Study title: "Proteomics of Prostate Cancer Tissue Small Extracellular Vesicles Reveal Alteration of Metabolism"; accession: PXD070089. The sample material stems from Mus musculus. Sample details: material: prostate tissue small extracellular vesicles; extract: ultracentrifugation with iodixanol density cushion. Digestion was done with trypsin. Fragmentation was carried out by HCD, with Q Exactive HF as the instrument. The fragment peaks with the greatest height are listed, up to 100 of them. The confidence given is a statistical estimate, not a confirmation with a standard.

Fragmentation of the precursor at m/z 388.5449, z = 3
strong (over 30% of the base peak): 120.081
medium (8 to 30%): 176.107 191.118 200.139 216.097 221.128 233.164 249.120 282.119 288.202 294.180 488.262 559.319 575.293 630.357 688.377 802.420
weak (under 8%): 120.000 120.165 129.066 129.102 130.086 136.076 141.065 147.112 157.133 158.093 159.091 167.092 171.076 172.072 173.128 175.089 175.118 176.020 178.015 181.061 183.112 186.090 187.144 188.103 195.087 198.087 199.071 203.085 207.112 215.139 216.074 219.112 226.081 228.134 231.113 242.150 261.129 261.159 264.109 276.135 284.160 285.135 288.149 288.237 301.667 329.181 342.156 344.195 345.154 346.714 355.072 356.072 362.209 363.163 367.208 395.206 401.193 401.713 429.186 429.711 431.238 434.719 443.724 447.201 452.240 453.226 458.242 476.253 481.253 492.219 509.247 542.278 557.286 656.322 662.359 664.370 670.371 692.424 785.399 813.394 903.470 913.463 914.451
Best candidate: IFTNISGHFK [99%]
PTMs: none | Calculated mass: 1162.6135 Da | Precursor error: -0.5 ppm | Intensity explained: 62% | Cleavages seen: 8 of 9 | Organism: Mus musculus | Residues whose order the peaks leave open: I1-F2
Interpreted peaks: 120.081 F immonium, 129.102 y1-H2O, 130.086 y1-NH3, 147.112 y1, 167.092 internal GH-CO, 188.103 internal TN-CO, 195.087 internal GH, 198.087 internal TN-H2O, 200.139 internal NI-CO, 216.097 internal TN, 228.134 internal NI, 233.164 a2, 261.159 b2, 264.109 internal SGH-H2O, 282.119 internal SGH, 285.135 internal HF, 288.149 y5^2, 294.180 y2, 329.181 internal TNI, 342.156 internal GHF, 344.195 b3-H2O, 345.154 internal FTN-H2O, 362.209 b3, 363.163 internal FTN, 395.206 internal ISGH, 401.713 y7^2, 429.186 internal SGHF, 431.238 y3, 443.724 y8-NH3^2, 452.240 y8^2, 458.242 b4-H2O, 476.253 b4, 488.262 y4, 557.286 y5-H2O, 575.293 y5, 670.371 y6-H2O, 688.377 y6, 785.399 y7-NH3, 802.420 y7, 903.470 y8